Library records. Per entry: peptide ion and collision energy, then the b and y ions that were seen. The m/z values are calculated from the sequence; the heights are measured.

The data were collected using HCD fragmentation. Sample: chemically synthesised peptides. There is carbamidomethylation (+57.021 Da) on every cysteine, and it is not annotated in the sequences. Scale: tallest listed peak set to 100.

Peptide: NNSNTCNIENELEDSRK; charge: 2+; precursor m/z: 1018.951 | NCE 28
229.093=43% (b2)
316.125=14% (b3)
390.246=100% (y3)
430.168=14% (b4)
505.273=50% (y4)
531.216=12% (b5)
634.315=48% (y5)
747.400=43% (y6)
804.370=29% (y13 2+)
861.392=33% (y14 2+)
876.442=12% (y7)
904.908=93% (y15 2+)
918.373=31% (b8)
961.929=29% (y16 2+)
990.485=74% (y8)
1119.528=90% (y9)
1232.612=24% (y10)
1346.655=31% (y11)
1506.685=33% (y12)

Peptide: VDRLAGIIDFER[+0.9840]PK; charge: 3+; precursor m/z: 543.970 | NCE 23
147.113=1% (y1)
244.166=8% (y2)
306.677=1% (b6 2+)
339.184=7% (y5 2+)
363.219=12% (b7 2+)
396.698=5% (y6 2+)
401.251=7% (y3)
419.761=4% (b8 2+)
453.240=15% (y7 2+)
477.274=10% (b9 2+)
484.288=1% (b4)
530.293=21% (y4)
538.293=2% (y9 2+)
555.325=4% (b5)
612.346=20% (b6)
677.362=25% (y5)
725.430=100% (b7)
765.917=1% (y13 2+)
792.389=59% (y6)
838.515=10% (b8)
905.473=11% (y7)
953.541=9% (b9)

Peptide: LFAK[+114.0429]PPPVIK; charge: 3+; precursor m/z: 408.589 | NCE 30
147.113=14% (y1)
260.197=22% (y2)
261.160=30% (b2)
277.189=6% (y5 2+)
287.671=6% (b4 2+)
325.715=11% (y6 2+)
332.197=7% (b3)
336.197=3% (b5 2+)
359.265=5% (y3)
446.784=5% (y7 2+)
456.318=43% (y4)
553.371=66% (y5)
574.335=10% (b4)
650.424=100% (y6)
671.388=3% (b5)
892.561=1% (y7)

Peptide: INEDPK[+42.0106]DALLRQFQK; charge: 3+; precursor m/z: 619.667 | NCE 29
147.113=4% (y1)
228.134=17% (b2)
275.171=1% (y2)
357.177=3% (b3)
422.240=1% (y3)
472.204=3% (b4)
502.306=2% (y8 2+)
559.819=3% (y9 2+)
644.872=3% (y10 2+)
693.399=100% (y11 2+)
706.399=5% (y5)
750.912=26% (y12 2+)
815.433=37% (y13 2+)
819.484=3% (y6)
872.455=42% (y14 2+)
1003.605=6% (y8)
1118.632=5% (y9)

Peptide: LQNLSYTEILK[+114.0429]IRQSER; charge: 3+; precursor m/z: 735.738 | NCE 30
175.119=4% (y1)
242.150=20% (b2)
356.193=11% (b3)
469.277=1% (b4)
515.791=1% (y7 2+)
519.252=1% (y4)
572.333=2% (y8 2+)
628.875=5% (y9 2+)
693.397=5% (y10 2+)
743.920=15% (y11 2+)
825.452=23% (y12 2+)
868.968=64% (y13 2+)
925.510=26% (y14 2+)
982.532=100% (y15 2+)
1046.561=4% (y16 2+)

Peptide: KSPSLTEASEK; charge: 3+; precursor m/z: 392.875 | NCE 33
147.113=77% (y1)
157.097=25% (b3 2+)
182.097=1% (y3 2+)
216.134=13% (b2)
217.616=2% (y4 2+)
257.155=5% (b5 2+)
276.155=33% (y2)
307.679=2% (b6 2+)
313.187=2% (b3)
332.661=4% (y6 2+)
363.187=76% (y3)
400.219=55% (b4)
434.225=100% (y4)
481.245=2% (y9 2+)
513.303=30% (b5)
515.756=2% (b10 2+)
563.267=69% (y5)
614.351=4% (b6)
664.315=45% (y6)
743.393=2% (b7)
777.399=2% (y7)

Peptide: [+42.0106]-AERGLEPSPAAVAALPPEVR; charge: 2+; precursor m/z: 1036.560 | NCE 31
175.119=48% (y1)
243.098=6% (b2)
274.187=100% (y2)
399.199=26% (b3)
561.283=15% (b11 2+)
569.304=12% (b5)
597.336=76% (y5)
610.817=8% (b12 2+)
646.336=14% (b13 2+)
698.347=99% (b6)
710.420=10% (y6)
852.494=16% (y8)
882.432=9% (b8)
915.515=32% (y18 2+)
1121.559=8% (b11)
1190.689=20% (y12)
1362.701=13% (b14)
1374.774=84% (y14)
1475.785=42% (b15)
1673.922=7% (y17)
1798.933=17% (b18)

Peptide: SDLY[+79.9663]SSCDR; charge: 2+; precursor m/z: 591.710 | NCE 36
175.119=24% (y1)
203.066=18% (b2)
290.146=5% (y2)
316.150=9% (b3)
450.177=9% (y3)
490.681=14% (y7 2+)
537.209=23% (y4)
559.180=3% (b4)
624.241=100% (y5)
867.270=76% (y6)
980.354=18% (y7)
1095.381=1% (y8)